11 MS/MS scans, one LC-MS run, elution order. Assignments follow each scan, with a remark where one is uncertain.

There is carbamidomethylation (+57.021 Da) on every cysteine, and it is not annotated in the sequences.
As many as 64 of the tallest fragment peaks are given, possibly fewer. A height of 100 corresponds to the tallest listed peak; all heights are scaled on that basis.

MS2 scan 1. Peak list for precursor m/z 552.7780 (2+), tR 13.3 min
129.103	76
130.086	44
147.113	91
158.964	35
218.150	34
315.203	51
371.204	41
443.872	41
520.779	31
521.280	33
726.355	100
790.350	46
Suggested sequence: RVDM(ox)ASNPAK (90%)
Modifications: oxidation on M4
Protein's organism: Mus musculus
Ion assignments:
y1: 147.11
y2: 218.15
y3: 315.20
b3: 371.20
b7: 790.35
y1-H2O: 129.10
y1-NH3: 130.09
b7-CH4SO: 726.36
precursor-CH4SO++: 520.78
precursor-CH4SO++ isotope: 521.28

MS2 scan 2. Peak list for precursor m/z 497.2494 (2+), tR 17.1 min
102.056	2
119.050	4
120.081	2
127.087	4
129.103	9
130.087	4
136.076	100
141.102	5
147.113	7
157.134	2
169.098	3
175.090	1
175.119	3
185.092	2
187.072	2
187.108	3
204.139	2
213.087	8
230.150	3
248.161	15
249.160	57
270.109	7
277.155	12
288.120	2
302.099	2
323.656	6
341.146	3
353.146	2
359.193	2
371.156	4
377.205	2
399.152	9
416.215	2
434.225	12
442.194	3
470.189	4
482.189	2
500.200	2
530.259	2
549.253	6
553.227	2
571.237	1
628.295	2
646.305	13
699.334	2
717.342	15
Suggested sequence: YIAPDGETK (99%)
Modifications: none
Protein's organism: Mus musculus
Ion assignments:
y1: 147.11
y2: 248.16
y3: 377.21
y4: 434.23
y5: 549.25
y6: 646.31
y6++: 323.66
y7: 717.34
b2: 277.16
y1-H2O: 129.10
y1-NH3: 130.09
y2-H2O: 230.15
y3-H2O: 359.19
y4-H2O: 416.22
y6-H2O: 628.30
y7-H2O: 699.33
a2: 249.16
int(AP-CO): 141.10
int(AP): 169.10
int(PD-CO): 185.09
int(GE): 187.07
int(PD): 213.09
int(PDG): 270.11
int(GET): 288.12
int(DGE): 302.10
int(APDG): 341.15
int(PDGE): 399.15
int(PDGET): 500.20
imm(E): 102.06
imm(Y): 136.08

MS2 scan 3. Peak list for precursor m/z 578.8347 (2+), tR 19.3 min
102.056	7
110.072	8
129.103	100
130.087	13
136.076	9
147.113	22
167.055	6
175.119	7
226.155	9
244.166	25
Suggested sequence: KELVLESNPK (60%)
Ion assignments:
y1: 147.11
y2: 244.17
y1-H2O: 129.10
y1-NH3: 130.09
y2-H2O: 226.16
imm(E): 102.06

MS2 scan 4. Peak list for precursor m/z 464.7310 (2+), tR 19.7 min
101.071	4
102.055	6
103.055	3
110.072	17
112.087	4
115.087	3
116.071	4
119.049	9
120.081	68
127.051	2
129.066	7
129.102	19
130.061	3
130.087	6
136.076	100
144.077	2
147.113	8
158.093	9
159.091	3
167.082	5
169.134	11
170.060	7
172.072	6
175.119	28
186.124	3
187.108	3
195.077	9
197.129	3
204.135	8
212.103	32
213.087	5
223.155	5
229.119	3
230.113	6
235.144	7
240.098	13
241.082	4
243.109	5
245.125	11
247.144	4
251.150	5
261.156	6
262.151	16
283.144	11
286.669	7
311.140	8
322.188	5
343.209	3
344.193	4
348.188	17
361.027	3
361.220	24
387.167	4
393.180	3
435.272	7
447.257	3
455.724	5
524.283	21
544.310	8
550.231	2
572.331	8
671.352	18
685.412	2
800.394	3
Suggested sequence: QEFYVSR (99%)
Modifications: none
Protein's organism: Mus musculus
Ion assignments:
y1: 175.12
y2: 262.15
y3: 361.22
y4: 524.28
y5: 671.35
y6: 800.39
y1-NH3: 158.09
y2-NH3: 245.13
y3-H2O: 343.21
y3-NH3: 344.19
b2-H2O: 240.10
b2-NH3: 241.08
b3-H2O: 387.17
b4-H2O: 550.23
a1: 101.07
a2: 230.11
precursor-H2O++: 455.72
int(VS): 187.11
int(FY-CO): 283.14
int(FY): 311.14
imm(E): 102.06
imm(R-NH3): 112.09
imm(F): 120.08
imm(Y): 136.08
Likely interfering peptide: YKVEYYPVSGGK, charge 3, m/z 463.91; its peaks: y1 147.11, y2 204.14, y3 261.16, y4 348.19, y5 447.26, y6 544.31

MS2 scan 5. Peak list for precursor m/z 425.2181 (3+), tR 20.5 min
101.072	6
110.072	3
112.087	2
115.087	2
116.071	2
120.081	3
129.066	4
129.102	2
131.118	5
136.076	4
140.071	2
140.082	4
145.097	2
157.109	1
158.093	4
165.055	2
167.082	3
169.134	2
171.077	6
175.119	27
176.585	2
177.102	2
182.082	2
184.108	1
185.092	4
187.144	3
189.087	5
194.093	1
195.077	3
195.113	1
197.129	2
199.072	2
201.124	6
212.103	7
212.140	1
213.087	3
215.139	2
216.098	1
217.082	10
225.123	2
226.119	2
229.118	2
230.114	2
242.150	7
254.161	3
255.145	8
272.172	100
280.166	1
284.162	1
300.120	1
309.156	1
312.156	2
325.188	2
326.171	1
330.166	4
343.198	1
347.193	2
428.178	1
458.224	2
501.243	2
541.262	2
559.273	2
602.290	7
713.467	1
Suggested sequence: TDLQTITNDPR (99%)
Modifications: none
Protein's organism: Mus musculus
Ion assignments:
y1: 175.12
y2: 272.17
y4: 501.24
y5: 602.29
b2: 217.08
b3: 330.17
b4: 458.22
b5: 559.27
y1-H2O: 157.11
y1-NH3: 158.09
y2-H2O: 254.16
y2-NH3: 255.15
b2-H2O: 199.07
b3-H2O: 312.16
b5-H2O: 541.26
a2: 189.09
int(DP-CO): 185.09
int(TI-CO): 187.14
int(TI-H2O): 197.13
int(DL-CO): 201.12
int(QT-H2O): 212.10
int(DP): 213.09
int(TI): 215.14
int(TN): 216.10
int(DL): 229.12
int(QT): 230.11
int(LQ): 242.15
int(LQT-H2O): 325.19
int(LQT): 343.20
int(TNDP): 428.18
imm(Q): 101.07
imm(R-NH3): 112.09

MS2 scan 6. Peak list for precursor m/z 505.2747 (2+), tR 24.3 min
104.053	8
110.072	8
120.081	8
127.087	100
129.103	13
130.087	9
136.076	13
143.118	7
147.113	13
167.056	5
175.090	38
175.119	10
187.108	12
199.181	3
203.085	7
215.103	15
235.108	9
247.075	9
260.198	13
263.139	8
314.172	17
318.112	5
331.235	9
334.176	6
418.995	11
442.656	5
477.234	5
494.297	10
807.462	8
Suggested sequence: not identified

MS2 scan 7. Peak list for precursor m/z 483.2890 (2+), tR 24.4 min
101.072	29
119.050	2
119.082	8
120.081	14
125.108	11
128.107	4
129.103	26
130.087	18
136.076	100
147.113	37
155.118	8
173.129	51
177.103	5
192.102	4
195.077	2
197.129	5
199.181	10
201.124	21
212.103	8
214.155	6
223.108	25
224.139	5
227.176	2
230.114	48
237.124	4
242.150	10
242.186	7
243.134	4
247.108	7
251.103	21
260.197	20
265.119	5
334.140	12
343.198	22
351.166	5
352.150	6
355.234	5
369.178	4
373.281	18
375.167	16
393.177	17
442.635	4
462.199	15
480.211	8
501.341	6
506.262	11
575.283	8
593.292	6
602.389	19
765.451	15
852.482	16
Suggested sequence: LSYTQLLK (99%)
Modifications: none
Protein's organism: Mus musculus
Ion assignments:
y1: 147.11
y2: 260.20
y3: 373.28
y4: 501.34
y5: 602.39
y6: 765.45
y7: 852.48
b2: 201.12
b5: 593.29
y1-H2O: 129.10
y1-NH3: 130.09
y2-H2O: 242.19
b5-H2O: 575.28
a2: 173.13
int(LL-CO): 199.18
int(TQ-H2O): 212.10
int(QL-CO): 214.16
int(SY-CO): 223.11
int(LL): 227.18
int(TQ): 230.11
int(YT-CO): 237.12
int(QL): 242.15
int(YT-H2O): 247.11
int(SY): 251.10
int(YT): 265.12
int(SYT-H2O): 334.14
int(TQL): 343.20
int(SYT): 352.15
int(QLL): 355.23
int(YTQ-H2O): 375.17
int(YTQ): 393.18
int(SYTQ): 480.21
int(YTQL): 506.26
imm(Q): 101.07
imm(Y): 136.08

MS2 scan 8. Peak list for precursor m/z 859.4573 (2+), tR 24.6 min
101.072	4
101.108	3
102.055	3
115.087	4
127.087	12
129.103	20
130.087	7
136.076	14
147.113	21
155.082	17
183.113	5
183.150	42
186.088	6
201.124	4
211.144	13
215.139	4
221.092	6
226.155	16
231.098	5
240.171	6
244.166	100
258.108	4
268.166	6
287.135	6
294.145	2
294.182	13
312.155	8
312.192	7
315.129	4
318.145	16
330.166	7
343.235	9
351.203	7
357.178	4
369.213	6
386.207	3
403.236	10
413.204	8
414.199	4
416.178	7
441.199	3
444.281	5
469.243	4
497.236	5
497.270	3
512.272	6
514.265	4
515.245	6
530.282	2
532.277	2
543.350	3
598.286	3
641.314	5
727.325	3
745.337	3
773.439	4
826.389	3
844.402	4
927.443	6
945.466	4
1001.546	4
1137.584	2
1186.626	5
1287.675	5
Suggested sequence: YGPLTGQEVTEVTVPK (99%)
Modifications: none
Protein's organism: Mus musculus
Ion assignments:
y1: 147.11
y2: 244.17
y3: 343.24
y4: 444.28
y5: 543.35
y7: 773.44
y9: 1001.55
y11: 1186.63
y12: 1287.68
b2: 221.09
b3: 318.15
b5: 532.28
b9: 945.47
y1-H2O: 129.10
y1-NH3: 130.09
y2-H2O: 226.16
b5-H2O: 514.27
int(GPL): 268.17
int(TGQ): 287.14
int(PLT-H2O): 294.18
int(EVT-H2O): 312.16
int(PLT): 312.19
int(GQE): 315.13
int(EVT): 330.17
int(QEV): 357.18
int(GPLT): 369.21
int(GQEV): 414.20
int(TGQE): 416.18
int(PLTGQ): 497.27
imm(Q): 101.07
imm(K): 101.11
imm(E): 102.06
imm(Y): 136.08

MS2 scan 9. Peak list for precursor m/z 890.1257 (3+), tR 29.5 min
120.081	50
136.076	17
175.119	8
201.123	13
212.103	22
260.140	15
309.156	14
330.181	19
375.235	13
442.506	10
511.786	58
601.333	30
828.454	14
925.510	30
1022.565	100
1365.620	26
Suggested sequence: LSFLYLDHNDLESVPPNLPESLR (90%)
Modifications: none
Protein's organism: Mus musculus
Ion assignments:
y1: 175.12
y3: 375.24
y5: 601.33
y7: 828.45
y8: 925.51
y9: 1022.57
y9++: 511.79
b2: 201.12
b3-H2O: 330.18
int(PN): 212.10
int(PPN): 309.16
imm(F): 120.08
imm(Y): 136.08

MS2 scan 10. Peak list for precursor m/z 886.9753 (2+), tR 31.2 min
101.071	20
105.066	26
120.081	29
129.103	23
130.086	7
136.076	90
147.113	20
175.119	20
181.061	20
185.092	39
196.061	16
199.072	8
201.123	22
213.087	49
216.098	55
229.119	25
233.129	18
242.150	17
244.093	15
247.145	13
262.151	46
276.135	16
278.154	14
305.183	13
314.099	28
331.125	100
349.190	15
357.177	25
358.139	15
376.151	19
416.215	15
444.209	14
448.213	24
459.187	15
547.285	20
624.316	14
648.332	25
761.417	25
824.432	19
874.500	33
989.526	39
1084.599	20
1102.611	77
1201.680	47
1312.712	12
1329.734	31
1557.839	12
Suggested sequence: GSADLQEDVVLMRALR (65%)
Ion assignments:
y1: 175.12
y10: 1201.68
y11: 1329.73
y13: 1557.84
b3: 216.10
b4: 331.13
b5: 444.21
y11-NH3: 1312.71
a5: 416.22
int(DLQ): 357.18
imm(Q): 101.07

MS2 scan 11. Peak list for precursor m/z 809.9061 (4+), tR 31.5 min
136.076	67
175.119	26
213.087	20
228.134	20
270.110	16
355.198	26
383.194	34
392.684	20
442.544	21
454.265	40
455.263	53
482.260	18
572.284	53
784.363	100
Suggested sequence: VPDGLPSALEQLYLEHNNVYTVPDSYFR (60%)
Ion assignments:
y1: 175.12
y4: 572.28
y6: 784.36
y6++: 392.68
b5: 482.26
a5: 454.27
int(PD): 213.09
int(PDG): 270.11
int(GLPS): 355.20
int(PDGL): 383.19
imm(Y): 136.08

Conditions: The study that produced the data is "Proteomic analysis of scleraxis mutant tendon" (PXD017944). The sample under study is from Mus musculus. Experimental condition: material: plantaris tendon; genotype: scleraxis mutant; treatment: mechanical overload; time: 14 days overload; extract: 4 M guanidine-HCl soluble fraction. Protein cleavage by trypsin. The peptides were measured on Q Exactive.